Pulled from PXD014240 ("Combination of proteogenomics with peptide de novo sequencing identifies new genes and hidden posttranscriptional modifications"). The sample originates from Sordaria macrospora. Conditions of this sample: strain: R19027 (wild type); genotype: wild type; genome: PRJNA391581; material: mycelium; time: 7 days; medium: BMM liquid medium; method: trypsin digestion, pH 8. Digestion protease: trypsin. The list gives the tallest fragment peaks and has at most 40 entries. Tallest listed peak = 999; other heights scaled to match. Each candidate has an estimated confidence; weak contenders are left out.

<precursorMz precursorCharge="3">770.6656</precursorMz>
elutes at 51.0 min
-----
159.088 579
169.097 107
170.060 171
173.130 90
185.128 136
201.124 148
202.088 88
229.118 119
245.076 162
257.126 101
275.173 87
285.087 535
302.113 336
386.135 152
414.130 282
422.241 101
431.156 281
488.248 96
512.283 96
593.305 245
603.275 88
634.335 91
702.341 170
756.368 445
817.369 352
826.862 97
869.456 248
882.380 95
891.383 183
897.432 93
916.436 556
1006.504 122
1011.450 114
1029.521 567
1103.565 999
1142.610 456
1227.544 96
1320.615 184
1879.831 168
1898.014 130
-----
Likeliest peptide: WDEVEDTN[Deamidated]GC[Carbamidomethyl]PHLYGNFGAK
Match probability: 90%
Alternative assignments: none
Calculated monoisotopic mass: 2308.9695 Da; Mass error: +2.4 ppm; Intensity explained: 40%; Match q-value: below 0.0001; From protein: DUF952 domain protein (SMACR_06556, A0A8S9A011); Residues: 81-100; Precursor neutral mass: 2308.975 Da
Peak assignments:
-----
159.088 579 [?]
169.097 107 [?]
170.060 171 [?]
173.130 90 [?]
185.128 136 [?]
201.124 148 [y2-NH3]
202.088 88 [?]
229.118 119 [internal-EV]
245.076 162 [internal-DE]
257.126 101 [?]
275.173 87 [y3]
285.087 535 [?]
302.113 336 [b2]
386.135 152 [?]
414.130 282 [?]
422.241 101 [y4]
431.156 281 [b3]
488.248 96 [?]
512.283 96 [?]
593.305 245 [y6]
603.275 88 [?]
634.335 91 [?]
702.341 170 [?]
756.368 445 [y7]
817.369 352 [?]
826.862 97 [?]
869.456 248 [y8]
882.380 95 [?]
891.383 183 [?]
897.432 93 [?]
916.436 556 [?]
1006.504 122 [y9]
1011.450 114 [?]
1029.521 567 [?]
1103.565 999 [y10]
1142.610 456 [?]
1227.544 96 [?]
1320.615 184 [y12]
1879.831 168 [y17]
1898.014 130 [?]
-----